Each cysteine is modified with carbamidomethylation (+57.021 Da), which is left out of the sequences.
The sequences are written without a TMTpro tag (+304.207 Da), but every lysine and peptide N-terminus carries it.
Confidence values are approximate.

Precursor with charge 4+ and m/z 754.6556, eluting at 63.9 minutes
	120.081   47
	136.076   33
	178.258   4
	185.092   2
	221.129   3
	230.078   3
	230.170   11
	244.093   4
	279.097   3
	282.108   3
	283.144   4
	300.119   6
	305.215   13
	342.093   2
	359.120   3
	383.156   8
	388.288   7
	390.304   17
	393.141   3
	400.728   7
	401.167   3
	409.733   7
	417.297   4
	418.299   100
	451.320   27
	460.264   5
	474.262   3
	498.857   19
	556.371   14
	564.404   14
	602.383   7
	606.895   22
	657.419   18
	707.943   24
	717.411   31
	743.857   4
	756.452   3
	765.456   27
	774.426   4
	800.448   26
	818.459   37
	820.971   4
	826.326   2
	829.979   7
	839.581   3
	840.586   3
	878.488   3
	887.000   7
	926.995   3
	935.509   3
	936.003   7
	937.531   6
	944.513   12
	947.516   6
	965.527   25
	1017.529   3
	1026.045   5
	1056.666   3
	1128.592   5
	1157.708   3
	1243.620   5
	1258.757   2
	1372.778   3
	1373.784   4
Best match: IPSDTFYDNEDTTTDKLK
P(correct): 99%
Mods: only the fixed ones; Theoretical neutral mass: 3014.5906 Da; Precursor error: +0.9 ppm; Share of listed intensity explained: 86%; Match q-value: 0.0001; Residues whose order the peaks leave open: P2-S3
Fragment annotation:
	120.081   47 <imm. F>
	136.076   33 <imm. Y>
	178.258   4 <?>
	185.092   2 <PS internal>
	221.129   3 <?>
	230.078   3 <DN internal>
	230.170   11 <?>
	244.093   4 <NE internal>
	279.097   3 <YD internal>
	282.108   3 <PSD-H2O internal>
	283.144   4 <?>
	300.119   6 <PSD internal>
	305.215   13 <intact tag>
	342.093   2 <?>
	359.120   3 <DNE internal>
	383.156   8 <?>
	388.288   7 <?>
	390.304   17 <a1>
	393.141   3 <YDN internal>
	400.728   7 <?>
	401.167   3 <PSDT internal>
	409.733   7 <?>
	417.297   4 <?>
	418.299   100 <b1>
	451.320   27 <y1>
	460.264   5 <?>
	474.262   3 <?>
	498.857   19 <y3++>
	556.371   14 <y4++>
	564.404   14 <y2>
	602.383   7 <b3>
	606.895   22 <y5++>
	657.419   18 <y6++>
	707.943   24 <y7++>
	717.411   31 <b4>
	743.857   4 <?>
	756.452   3 <y8-H2O++>
	765.456   27 <y8++>
	774.426   4 <?>
	800.448   26 <b5-H2O>
	818.459   37 <b5>
	820.971   4 <y9-H2O++>
	826.326   2 <?>
	829.979   7 <y9++>
	839.581   3 <?>
	840.586   3 <?>
	878.488   3 <y10-NH3++>
	887.000   7 <y10++>
	926.995   3 <?>
	935.509   3 <y11-H2O++>
	936.003   7 <y11-NH3++>
	937.531   6 <a6>
	944.513   12 <y11++>
	947.516   6 <b6-H2O>
	965.527   25 <b6>
	1017.529   3 <y12-NH3++>
	1026.045   5 <y12++>
	1056.666   3 <?>
	1128.592   5 <b7>
	1157.708   3 <?>
	1243.620   5 <b8>
	1258.757   2 <?>
	1372.778   3 <?>
	1373.784   4 <?>

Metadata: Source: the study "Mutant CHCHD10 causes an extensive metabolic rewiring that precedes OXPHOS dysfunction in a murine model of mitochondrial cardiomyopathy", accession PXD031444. The sample comes from Mus musculus. Conditions of this sample: material: heart. enzyme=trypsin. Spectra were acquired by HCD fragmentation; the instrument was Orbitrap Fusion Lumos.